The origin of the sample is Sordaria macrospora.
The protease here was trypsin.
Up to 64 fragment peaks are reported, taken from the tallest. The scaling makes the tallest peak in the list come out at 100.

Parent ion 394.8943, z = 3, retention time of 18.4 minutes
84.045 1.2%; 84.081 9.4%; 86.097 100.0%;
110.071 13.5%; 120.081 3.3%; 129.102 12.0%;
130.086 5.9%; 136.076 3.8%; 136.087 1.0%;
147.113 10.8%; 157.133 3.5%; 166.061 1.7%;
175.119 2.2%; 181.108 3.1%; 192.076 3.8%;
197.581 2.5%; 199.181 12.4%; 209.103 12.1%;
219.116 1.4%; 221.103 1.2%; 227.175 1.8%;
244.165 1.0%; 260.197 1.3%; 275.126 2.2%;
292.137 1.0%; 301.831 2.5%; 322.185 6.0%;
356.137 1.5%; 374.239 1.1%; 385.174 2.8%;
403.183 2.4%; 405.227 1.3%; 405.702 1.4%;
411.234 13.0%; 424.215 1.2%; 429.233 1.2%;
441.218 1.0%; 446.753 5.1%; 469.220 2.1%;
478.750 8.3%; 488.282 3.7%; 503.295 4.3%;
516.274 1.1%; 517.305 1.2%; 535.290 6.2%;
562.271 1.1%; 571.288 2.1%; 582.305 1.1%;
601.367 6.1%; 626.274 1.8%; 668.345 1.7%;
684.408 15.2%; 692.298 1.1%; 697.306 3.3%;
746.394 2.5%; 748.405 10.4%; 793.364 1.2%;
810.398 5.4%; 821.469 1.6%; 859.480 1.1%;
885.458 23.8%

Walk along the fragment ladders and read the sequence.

Precursor (3+) at m/z 394.8943: neutral mass 1181.661 Da.

y series | from C-terminus | start H2O + H+ (19.018):
y1 147.113: +128.095 = K
y2 260.197: +113.084 = L/I
y3 374.239: +114.042 = N
y4 488.282: +114.043 = N
y5 601.367: +113.085 = L/I
y6 748.405: +147.038 = M(+15.99)
y7 885.458: +137.053 = H
What is left from the last y ion to MH+: 297.21 = residues not identified by this step

Start at 1.007 (a proton) and follow the b series from the N-terminus:
b2 227.175: +226.168 = perhaps L/I + L/I
b ion 582.305: +355.130 = residues not identified by this step

Between the cleavages of b 227.175 and y 885.458, by the precursor mass: 71.04 = A

From these steps alone: [gap 226.168]AHM[Oxidation]LNNLK. L stands for leucine or isoleucine, which have the same mass.

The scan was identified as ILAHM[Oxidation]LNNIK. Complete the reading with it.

IL weighs 226.168, for the gap of 226.168.
The peptide's calculated mass is 1181.659 Da.

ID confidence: firm
Ion assignments: immonium K-NH3 at 84.081, immonium L/I at 86.097, immonium H at 110.071, y(1)-H2O at 129.102, y(1)-NH3 at 130.086, y(1) at 147.113, internal AH-CO at 181.108, a(2) at 199.181, internal AH at 209.103, b(2) at 227.175, y(2) at 260.197, internal LAH at 322.185, internal AHM[Oxidation] at 356.137, y(3) at 374.239, b(7)(2+) at 405.227, y(8)-CH4SO(2+) at 446.753, internal LAHM[Oxidation] at 469.220, y(8)(2+) at 478.750, y(4) at 488.282, y(9)-CH4SO(2+) at 503.295, y(9)(2+) at 535.290, b(5) at 582.305, y(5) at 601.367, y(6)-CH4SO at 684.408, y(6) at 748.405, b(8)-CH4SO at 859.480, y(7) at 885.458